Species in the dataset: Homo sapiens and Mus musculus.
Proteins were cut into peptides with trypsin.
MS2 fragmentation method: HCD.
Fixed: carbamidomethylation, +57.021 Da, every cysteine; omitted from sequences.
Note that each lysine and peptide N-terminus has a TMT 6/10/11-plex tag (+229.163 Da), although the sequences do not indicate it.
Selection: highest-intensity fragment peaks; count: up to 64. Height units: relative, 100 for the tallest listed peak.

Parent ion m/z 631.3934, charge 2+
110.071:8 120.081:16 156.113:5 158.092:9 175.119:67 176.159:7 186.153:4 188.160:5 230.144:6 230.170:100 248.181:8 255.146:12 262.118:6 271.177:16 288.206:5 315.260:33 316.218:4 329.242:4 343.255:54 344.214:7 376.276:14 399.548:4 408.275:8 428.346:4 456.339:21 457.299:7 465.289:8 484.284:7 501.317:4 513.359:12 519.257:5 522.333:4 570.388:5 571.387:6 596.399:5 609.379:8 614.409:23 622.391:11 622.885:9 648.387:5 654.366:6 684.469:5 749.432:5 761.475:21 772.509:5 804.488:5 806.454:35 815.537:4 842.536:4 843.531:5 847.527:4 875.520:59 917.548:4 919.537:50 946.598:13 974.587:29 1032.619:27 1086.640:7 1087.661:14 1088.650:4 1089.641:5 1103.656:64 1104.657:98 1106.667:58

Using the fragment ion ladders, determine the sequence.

The precursor sits at m/z 631.3934 with charge 2+, so the neutral mass is 1260.772 Da.

y fragments, read from the C-terminus, starting with one water and one proton (19.018):
y1 175.119: +156.101 = R
y2 288.206: +113.087 = L/I
y4 501.317: +213.111 = a gap consistent with G + R, or N + V
y5 648.387: +147.070 = F
y6 749.432: +101.045 = T
y7 806.454: +57.022 = G
y8 919.537: +113.083 = L/I
Intact peptide (MH+) less the final y ion: 342.24 = L/I with the terminal +229.16

In the b series, reading runs from the N-terminus and begins at a proton (1.007):
b1 343.255: +342.248 = L/I with the terminal +229.16
b2 456.339: +113.084 = L/I
b3 513.359: +57.020 = G
b4 614.409: +101.050 = T
b5 761.475: +147.066 = F
b6 875.520: +114.045 = N
b7 974.587: +99.067 = V
Delta mass, final b ion to full peptide (MH+ minus water): 269.18 = a gap consistent with L/I + R

The matching sequence is LIGTFNVIR, which has a calculated mass of 1260.776 Da. Telling L from I takes more than these masses.

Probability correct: 99%
Marked peaks: 230.170 = whole tag, 175.119 = y1, 875.520 = b6, 343.255 = b1, 919.537 = y8, 806.454 = y7, 315.260 = a1, 974.587 = b7, 614.409 = b4, 761.475 = b5, 456.339 = b2, 271.177 = y2-NH3, 120.081 = imm. F, 946.598 = a7, 513.359 = b3, 622.391 = parent-H2O(2+), 158.092 = y1-NH3, 622.885 = parent-NH3(2+), 484.284 = y4-NH3, 262.118 = internal FN, 288.206 = y2, 648.387 = y5, 749.432 = y6, 596.399 = b4-H2O, 847.527 = a6, 501.317 = y4, 428.346 = a2